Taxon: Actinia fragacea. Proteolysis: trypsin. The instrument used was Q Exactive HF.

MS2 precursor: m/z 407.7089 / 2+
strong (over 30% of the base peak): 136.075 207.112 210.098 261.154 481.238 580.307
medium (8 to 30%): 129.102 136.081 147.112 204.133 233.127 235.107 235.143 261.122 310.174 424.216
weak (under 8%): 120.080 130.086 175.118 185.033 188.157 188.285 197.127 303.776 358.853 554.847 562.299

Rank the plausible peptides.
AYVGYGGK
Match confidence: near certain, 99%
Not ruled out: none found

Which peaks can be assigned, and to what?
129.102 y1-H2O+ | 130.086 y1-NH3+ | 136.075 Imm-Y | 147.112 y1+ | 204.133 y2+ | 207.112 a2+ | 235.107 b2+ | 261.154 y3+ | 424.216 y4+ | 481.238 y5+ | 580.307 y6+

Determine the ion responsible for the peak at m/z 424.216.
That's y4+ at m/z 424.216, in other words the last 4 residues (YGGK), charge 1+.

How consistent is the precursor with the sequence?
Computed m/z 407.7083, giving +1.4 ppm error.

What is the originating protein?
Natterin-4-like (LOC116306141, A0A6P8IY19, Actinia tenebrosa), residues 151 to 158.

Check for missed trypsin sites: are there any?
Missed sites: 0.